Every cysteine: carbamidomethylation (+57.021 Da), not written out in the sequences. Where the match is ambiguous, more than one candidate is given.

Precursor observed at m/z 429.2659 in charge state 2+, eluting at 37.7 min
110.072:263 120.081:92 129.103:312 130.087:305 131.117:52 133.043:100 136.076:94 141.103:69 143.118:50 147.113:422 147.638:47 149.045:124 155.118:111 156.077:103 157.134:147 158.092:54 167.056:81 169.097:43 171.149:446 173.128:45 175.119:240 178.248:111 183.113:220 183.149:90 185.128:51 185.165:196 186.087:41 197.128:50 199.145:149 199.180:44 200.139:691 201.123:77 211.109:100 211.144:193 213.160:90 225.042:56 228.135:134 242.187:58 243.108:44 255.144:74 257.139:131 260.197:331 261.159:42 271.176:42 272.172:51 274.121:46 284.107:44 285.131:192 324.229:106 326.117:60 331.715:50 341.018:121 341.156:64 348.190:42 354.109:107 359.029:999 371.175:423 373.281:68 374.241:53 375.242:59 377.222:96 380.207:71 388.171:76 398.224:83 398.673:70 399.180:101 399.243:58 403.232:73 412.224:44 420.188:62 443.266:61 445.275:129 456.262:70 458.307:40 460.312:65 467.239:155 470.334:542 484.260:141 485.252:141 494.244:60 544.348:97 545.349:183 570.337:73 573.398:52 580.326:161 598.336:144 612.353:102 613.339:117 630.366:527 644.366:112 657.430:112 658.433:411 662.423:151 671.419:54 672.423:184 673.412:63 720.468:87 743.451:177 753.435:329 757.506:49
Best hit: HFISLIK
Match confidence: confident, 99%
Monoisotopic mass: 856.5171 Da; Error: +0.2 ppm; Explained intensity: 23%; Cleavages seen: 6 of 6; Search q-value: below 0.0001; Order not fixed by the main ion series: none
Marked peaks: {"y(1)": 147.113, "y(2)": 260.197, "y(1)-H2O": 129.103, "y(1)-NH3": 130.087, "imm H": 110.072, "b(2)": 285.131, "b(5)-H2O": 580.326, "b(4)-H2O": 467.239, "b(5)": 598.336, "b(4)": 485.252, "a(2)": 257.139, "imm F": 120.081, "y(6)": 720.468, "b(3)": 398.224, "a(5)": 570.337, "b(3)-H2O": 380.207, "y(3)": 373.281, "y(4)": 460.312, "y(2)-H2O": 242.187, "y(5)": 573.398}

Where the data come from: Sampled organism(s): Moorella thermoacetica ATCC 39073. Conditions of this sample: strain: ATCC 39073. The digest was prepared with trypsin. Instrument: Orbitrap Fusion Lumos (fragmentation by HCD).